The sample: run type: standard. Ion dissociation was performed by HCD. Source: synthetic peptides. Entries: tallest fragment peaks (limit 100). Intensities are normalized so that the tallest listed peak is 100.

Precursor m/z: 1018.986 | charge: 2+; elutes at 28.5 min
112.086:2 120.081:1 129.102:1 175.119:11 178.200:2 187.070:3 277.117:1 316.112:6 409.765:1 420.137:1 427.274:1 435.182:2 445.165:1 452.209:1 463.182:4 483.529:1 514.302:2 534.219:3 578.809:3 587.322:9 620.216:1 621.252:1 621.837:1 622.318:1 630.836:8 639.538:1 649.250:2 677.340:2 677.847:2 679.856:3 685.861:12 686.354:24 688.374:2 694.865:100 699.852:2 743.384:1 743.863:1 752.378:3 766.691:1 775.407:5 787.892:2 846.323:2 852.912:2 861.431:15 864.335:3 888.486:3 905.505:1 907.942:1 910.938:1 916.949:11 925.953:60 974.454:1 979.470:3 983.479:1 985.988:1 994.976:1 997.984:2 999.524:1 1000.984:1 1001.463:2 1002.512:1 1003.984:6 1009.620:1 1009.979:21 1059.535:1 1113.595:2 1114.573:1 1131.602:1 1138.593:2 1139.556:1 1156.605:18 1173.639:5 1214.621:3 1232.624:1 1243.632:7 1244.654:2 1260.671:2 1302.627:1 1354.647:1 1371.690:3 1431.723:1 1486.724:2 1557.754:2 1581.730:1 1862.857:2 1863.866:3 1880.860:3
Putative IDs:
- ADEFADQSPGNLSSSSLRR	confident, 99%
PTMs: none
Calculated mass: 2035.9559 Da
Bonds covered: 10 of 18
Precursor neutral mass: 2035.957 Da
Order taken from the database: P9-N11, L12-R18
Peak annotations:
ion	m/z
y1	175.119
y8	905.505
y11	1173.639
y11++	587.322
y12	1260.671
y12++	630.836
y13++	694.865
y14++	752.378
y15++	787.892
y16++	861.431
y17++	925.953
y18++	983.479
b2	187.070
b3	316.112
b4	463.182
b5	534.219
b6	649.250
b8	864.335
b18	1862.857
y3-NH3	427.274
y4-NH3	514.302
y6-NH3	688.374
y7-NH3	775.407
y8-NH3	888.486
y10-NH3	1059.535
y11-NH3	1156.605
y11-NH3++	578.809
y12-NH3	1243.632
y12-H2O++	621.837
y12-NH3++	622.318
y13-NH3	1371.690
y13-H2O++	685.861
y13-NH3++	686.354
y14-NH3	1486.724
y14-H2O++	743.384
y14-NH3++	743.863
y15-NH3	1557.754
y16-NH3++	852.912
y17-H2O++	916.949
y18-H2O++	974.454
b4-H2O	445.165
b8-H2O	846.323
a6	621.252
p-H2O++	1009.979
EF internal	277.117
immonium R-NH3	112.086
immonium F	120.081
b18 isotope	1863.866